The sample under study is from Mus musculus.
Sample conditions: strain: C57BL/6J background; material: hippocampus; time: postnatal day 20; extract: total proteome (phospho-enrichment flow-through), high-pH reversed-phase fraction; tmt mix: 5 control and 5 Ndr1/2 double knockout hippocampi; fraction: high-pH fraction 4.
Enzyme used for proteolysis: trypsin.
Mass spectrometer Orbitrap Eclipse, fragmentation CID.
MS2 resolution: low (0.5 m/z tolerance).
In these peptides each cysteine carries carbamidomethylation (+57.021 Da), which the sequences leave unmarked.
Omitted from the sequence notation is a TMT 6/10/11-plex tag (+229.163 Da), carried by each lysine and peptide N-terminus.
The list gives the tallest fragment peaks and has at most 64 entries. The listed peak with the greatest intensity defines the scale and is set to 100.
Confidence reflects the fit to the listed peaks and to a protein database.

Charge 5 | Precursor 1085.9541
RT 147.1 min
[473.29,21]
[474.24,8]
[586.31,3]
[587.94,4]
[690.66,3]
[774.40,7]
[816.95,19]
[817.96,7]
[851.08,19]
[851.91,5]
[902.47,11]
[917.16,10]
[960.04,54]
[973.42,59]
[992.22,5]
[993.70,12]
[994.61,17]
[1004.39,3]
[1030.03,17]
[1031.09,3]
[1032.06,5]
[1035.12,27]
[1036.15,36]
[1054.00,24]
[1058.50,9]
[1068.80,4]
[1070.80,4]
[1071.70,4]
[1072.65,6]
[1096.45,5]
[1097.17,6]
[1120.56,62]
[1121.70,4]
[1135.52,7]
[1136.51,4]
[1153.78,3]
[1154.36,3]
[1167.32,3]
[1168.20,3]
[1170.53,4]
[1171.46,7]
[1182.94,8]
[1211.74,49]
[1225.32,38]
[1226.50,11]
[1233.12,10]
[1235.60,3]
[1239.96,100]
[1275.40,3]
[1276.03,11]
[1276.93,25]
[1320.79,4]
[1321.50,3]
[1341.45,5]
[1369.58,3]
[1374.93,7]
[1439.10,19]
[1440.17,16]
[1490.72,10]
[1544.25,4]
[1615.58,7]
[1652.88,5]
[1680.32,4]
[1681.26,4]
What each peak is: 473.29 [y2 +PK]; 586.31 [y3 +L]; 1058.50 [y7]; 1320.79 [y9 +DM[Oxidation]]; 1035.12 [y13++]; 1070.80 [y14++ +A]; 1276.03 [y18++]; 993.70 [y22+++]; 1239.96 [b9]; 1167.32 [b17++]; 1439.10 [b22++]; 1211.74 [a9]; 474.24 [y2 13C]
Likeliest peptide: RIEVEQALAHPYLEQYYDPSDEPIAEAPFKFDM[Oxidation]ELDDLPK 0.90
Modified residues: oxidation on M33
Formula: C239[13C]12H377N52[15N]3O76S
Mass error: -0.4 ppm
Bond coverage: 10 of 39
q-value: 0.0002
Source protein: Mitogen-activated protein kinase 1 (Mapk1, P63085)
Organism: Mus musculus
Measured neutral mass: 5424.734 Da